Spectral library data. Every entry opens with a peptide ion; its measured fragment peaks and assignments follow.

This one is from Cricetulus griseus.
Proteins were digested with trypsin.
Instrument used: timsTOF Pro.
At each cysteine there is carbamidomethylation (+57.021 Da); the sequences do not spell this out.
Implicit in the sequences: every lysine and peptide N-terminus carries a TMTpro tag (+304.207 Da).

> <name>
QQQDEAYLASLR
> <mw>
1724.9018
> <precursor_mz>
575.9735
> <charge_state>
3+
#m/z,Relative intensity,ion
115.071,0.04,
136.076,0.70,Imm-Y
154.069,0.04,
159.086,0.06,
173.129,0.13,
175.120,0.08,y1+
178.165,0.03,
181.079,0.08,
203.102,0.05,
207.103,0.04,
231.172,0.09,
237.094,0.07,
239.143,0.08,
251.250,0.72,
255.250,0.84,
257.254,1.00,
259.256,0.77,
263.276,0.77,
267.290,0.81,
275.089,0.06,
277.109,0.08,
304.216,0.03,
305.202,0.07,
309.168,0.09,
310.201,0.03,
313.259,0.08,
315.182,0.08,
322.242,0.03,
329.122,0.05,
365.159,0.04,
369.236,0.05,
375.235,0.04,y3+
433.158,0.04,
433.276,0.21,b1+
434.257,0.13,
446.267,0.04,y4+
451.317,0.12,
489.140,0.03,
519.342,0.06,
525.297,0.03,
533.348,0.07,
547.341,0.29,
559.357,0.07,y5+
561.334,0.10,b2+
590.379,0.11,
596.350,0.03,
609.424,0.04,
617.371,0.03,
618.378,0.37,
635.398,0.03,
662.398,0.03,
698.328,0.03,
704.406,0.05,y6-H2O+
715.399,0.05,
722.418,0.18,y6+
765.412,0.05,
793.449,0.12,y7+
811.510,0.09,
856.486,0.04,
893.581,0.06,
922.507,0.04,y8+
934.464,0.04,
1087.604,0.06,
1213.833,0.06,
Certainty: 0.99

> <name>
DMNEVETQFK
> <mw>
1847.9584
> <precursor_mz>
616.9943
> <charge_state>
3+
#m/z,Relative intensity,ion
110.069,0.03,
119.080,0.06,
136.062,0.10,
150.091,0.06,
155.101,0.03,
157.074,0.03,
167.082,0.08,
179.169,0.03,
186.149,0.02,
194.071,0.03,
201.125,0.06,
210.063,0.02,
221.119,0.04,
227.084,0.04,
230.136,0.06,
239.158,0.17,
243.119,0.03,
245.088,0.03,
251.250,0.88,
255.250,0.85,
257.258,0.92,
259.262,0.93,
263.278,1.00,
267.292,0.99,
277.168,0.03,
279.130,0.06,
281.114,0.05,
315.158,0.04,
347.295,0.04,
348.254,0.02,
349.272,0.04,
375.208,0.02,
388.674,0.03,
389.142,0.04,
420.240,0.18,b1+
425.180,0.02,
450.316,0.03,
451.321,0.15,y1+
461.247,0.06,
468.855,0.04,
495.247,0.02,
507.338,0.02,
523.282,0.03,a2+
551.277,0.14,b2+
552.382,0.03,
557.310,0.03,
568.306,0.04,
598.384,0.33,y2+
637.381,0.03,
665.321,0.40,b3+
721.344,0.02,
725.448,0.02,
726.445,0.03,y3+
764.398,0.05,
766.371,0.19,a4+
778.413,0.02,
794.084,0.03,
794.364,0.61,b4+
804.444,0.02,
877.468,0.04,
893.434,0.08,b5+
895.454,0.03,
939.506,0.02,y5-NH3+
1650.868,0.04,
Certainty: 0.99